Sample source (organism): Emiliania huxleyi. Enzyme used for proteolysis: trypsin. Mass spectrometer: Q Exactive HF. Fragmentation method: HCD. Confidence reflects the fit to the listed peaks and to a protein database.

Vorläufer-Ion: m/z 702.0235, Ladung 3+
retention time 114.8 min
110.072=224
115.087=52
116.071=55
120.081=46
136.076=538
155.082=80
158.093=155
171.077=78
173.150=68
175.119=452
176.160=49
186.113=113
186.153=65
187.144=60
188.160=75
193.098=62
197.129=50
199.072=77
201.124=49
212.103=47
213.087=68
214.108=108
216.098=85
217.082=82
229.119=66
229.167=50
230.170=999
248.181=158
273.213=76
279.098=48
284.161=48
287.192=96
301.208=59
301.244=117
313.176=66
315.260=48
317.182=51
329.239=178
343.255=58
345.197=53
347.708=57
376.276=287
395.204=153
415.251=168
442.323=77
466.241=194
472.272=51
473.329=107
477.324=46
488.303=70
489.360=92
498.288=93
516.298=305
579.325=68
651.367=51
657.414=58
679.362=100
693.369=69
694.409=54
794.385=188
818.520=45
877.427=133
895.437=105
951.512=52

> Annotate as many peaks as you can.
136.08,immonium Y
158.09,y1-NH3
175.12,y1
230.17,tag ion
287.19,b1
395.20,y3
415.25,b2
466.24,y4
488.30,a3
498.29,b3-H2O
516.30,b3
579.33,y5
651.37,a4
679.36,b4
693.37,y6
794.39,b5
877.43,b6-H2O
895.44,b6

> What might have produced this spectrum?
(+229.16)-GQTYDTLSSQTNIAGYR (99%)

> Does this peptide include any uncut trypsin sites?
No.

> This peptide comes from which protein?
NAD(P) transhydrogenase, mitochondrial (EMIHUDRAFT_464280, R1C2S3), residues 163 to 179; the same sequence is also encoded elsewhere (other genes: 1).

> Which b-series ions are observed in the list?
b1, b2, b3, b4, b5 and b6.